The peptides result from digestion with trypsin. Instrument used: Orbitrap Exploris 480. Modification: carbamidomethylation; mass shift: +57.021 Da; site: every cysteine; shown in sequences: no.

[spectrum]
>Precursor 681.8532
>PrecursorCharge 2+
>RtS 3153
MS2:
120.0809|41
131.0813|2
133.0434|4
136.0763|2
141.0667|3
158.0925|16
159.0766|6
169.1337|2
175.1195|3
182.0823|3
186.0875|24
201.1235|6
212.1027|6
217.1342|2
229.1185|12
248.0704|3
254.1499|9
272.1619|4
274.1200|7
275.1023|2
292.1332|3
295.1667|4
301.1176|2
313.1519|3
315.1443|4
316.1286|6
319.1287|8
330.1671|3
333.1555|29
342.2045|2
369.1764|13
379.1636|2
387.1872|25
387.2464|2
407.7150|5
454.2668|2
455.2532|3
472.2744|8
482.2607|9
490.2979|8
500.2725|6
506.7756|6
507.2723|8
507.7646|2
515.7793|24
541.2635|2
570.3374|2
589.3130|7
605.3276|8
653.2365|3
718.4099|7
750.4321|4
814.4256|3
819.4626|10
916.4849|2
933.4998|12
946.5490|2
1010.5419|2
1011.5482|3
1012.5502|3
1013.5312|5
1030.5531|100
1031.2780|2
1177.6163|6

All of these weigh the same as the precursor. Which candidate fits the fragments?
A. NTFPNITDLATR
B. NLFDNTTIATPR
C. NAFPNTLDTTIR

Final answer: C, NAFPNTLDTTIR. The b and y ion matches total 1 for A, 1 for B and 12 for C.

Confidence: firm, 99%
Fragment matches:
m/z 120.0809: imm(F)
m/z 158.0925: a_2
m/z 175.1195: y_1
m/z 186.0875: b_2
m/z 201.1235: int(LD-CO)
m/z 212.1027: int(PN)
m/z 229.1185: int(LD)
m/z 313.1519: int(PNT)
m/z 315.1443: b_3-H2O
m/z 316.1286: b_3-NH3
m/z 330.1671: int(TLD)
m/z 333.1555: b_3
m/z 490.2979: y_4
m/z 506.7756: y_9-H2O 2+
m/z 507.2723: y_9-H2O 2+ iso1
m/z 515.7793: y_9 2+
m/z 541.2635: int(PNTLD)
m/z 589.3130: y_10 2+
m/z 605.3276: y_5
m/z 718.4099: y_6
m/z 819.4626: y_7
m/z 933.4998: y_8
m/z 1012.5502: y_9-H2O
m/z 1013.5312: y_9-NH3
m/z 1030.5531: y_9
m/z 1177.6163: y_10